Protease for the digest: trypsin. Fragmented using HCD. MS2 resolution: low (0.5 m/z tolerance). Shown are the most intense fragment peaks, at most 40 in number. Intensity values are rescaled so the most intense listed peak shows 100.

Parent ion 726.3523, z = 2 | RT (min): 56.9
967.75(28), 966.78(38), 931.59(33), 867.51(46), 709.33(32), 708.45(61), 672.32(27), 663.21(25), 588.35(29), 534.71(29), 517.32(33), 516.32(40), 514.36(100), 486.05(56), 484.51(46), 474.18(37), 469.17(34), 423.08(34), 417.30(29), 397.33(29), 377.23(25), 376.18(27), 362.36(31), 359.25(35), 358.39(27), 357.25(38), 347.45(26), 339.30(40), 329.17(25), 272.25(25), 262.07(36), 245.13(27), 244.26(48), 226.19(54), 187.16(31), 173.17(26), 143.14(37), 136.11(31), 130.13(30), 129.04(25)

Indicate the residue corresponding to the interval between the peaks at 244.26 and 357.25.
The difference is 112.99, which corresponds to leucine or isoleucine (L/I), residue mass 113.08.

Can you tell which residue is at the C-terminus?
Lysine, K.

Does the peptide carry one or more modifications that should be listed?
Modifications to report: none.

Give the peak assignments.
| m/z | ion |
|---|---|
| 262.07 | y2 |
| 376.18 | y3 |
| 867.51 | y8 |
| 966.78 | y9 |
| 244.26 | b2 |
| 357.25 | b3 |
| 486.05 | b4 |
| 129.04 | y1-H2O |
| 130.13 | y1-NH3 |
| 226.19 | b2-H2O |
| 339.30 | b3-H2O |
| 469.17 | b4-NH3 |
| 329.17 | a3 |
| 136.11 | Y immonium |
| 967.75 | y9 iso1 |

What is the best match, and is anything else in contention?
ENLEVGAYTVNDK (confidence 0.99)

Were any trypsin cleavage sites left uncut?
Missed sites: 0.

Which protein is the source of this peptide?
Branched-chain amino acid ABC transporter, ATP-binding protein (DR_1034, Q9RVJ4), residues 111 to 123.

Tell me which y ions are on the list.
y2, y3, y8 and y9.

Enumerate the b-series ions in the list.
b2, b3 and b4.